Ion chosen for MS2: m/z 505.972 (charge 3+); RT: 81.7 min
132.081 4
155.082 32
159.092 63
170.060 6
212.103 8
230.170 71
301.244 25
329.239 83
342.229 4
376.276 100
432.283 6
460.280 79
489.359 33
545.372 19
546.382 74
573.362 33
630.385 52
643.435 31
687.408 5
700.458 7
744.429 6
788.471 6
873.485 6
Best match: (+229.16)-VMLGWGPGIK(+229.16)
Confidence: confident, 99%
Alternatives: none found
Modified residues: a TMT 6/10/11-plex tag on the N-terminus and a TMT 6/10/11-plex tag on K10
Elemental formula: C66[13C]8H120N14[15N]2O15S
Monoisotopic mass: 1514.9049 Da
Matched intensity: 96%
Bonds covered: 9 of 9
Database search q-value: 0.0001
Protein match: Glutathione S-transferase 3, mitochondrial (mgst3a, Q7ZUH8)
Protein's organism: Danio rerio
Peak annotations:
int. GP: 155.08
immonium W: 159.09
int. GPG: 212.10
tag ion: 230.17
a1: 301.24
b1: 329.24
y1: 376.28
a2: 432.28
b2: 460.28
y2: 489.36
a3: 545.37
y3: 546.38
b3: 573.36
b4: 630.39
y4: 643.44
y5: 700.46
b6: 873.49

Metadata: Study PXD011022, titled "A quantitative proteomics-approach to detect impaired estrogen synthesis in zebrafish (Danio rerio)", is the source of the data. The sample analysed here came from Danio rerio. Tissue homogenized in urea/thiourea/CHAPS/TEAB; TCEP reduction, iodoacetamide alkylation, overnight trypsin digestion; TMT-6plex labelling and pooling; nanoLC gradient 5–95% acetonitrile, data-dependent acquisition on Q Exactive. Recorded for this sample: material: liver; time: 21 days exposure. The protease used was trypsin. These spectra were measured on Q Exactive.